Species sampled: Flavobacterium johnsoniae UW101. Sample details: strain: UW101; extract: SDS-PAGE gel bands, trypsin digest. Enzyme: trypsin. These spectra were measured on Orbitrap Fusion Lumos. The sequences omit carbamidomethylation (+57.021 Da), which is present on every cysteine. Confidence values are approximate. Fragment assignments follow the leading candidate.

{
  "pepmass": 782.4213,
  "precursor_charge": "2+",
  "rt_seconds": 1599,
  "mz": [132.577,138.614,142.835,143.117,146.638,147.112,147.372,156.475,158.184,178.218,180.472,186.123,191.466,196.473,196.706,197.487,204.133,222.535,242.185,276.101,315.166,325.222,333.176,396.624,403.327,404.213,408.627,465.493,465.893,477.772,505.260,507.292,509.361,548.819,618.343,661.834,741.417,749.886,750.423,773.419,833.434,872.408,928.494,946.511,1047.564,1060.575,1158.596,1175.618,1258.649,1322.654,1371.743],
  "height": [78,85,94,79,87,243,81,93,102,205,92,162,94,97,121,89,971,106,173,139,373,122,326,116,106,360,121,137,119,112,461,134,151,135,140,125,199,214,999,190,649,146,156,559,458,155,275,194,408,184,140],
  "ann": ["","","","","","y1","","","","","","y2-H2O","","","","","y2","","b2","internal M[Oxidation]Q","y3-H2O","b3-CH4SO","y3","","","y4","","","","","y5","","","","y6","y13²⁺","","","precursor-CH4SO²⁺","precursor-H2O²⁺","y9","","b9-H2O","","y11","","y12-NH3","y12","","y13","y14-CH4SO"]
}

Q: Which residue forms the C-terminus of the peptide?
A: Lysine (K).

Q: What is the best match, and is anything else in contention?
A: KIM[Oxidation]QTLGGTITAEGK - high, 99%

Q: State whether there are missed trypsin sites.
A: No cut occurred after K1, so the count is 1.

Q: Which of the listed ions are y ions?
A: y1, y2, y3, y4, y5, y6, y9, y11, y12 and y13.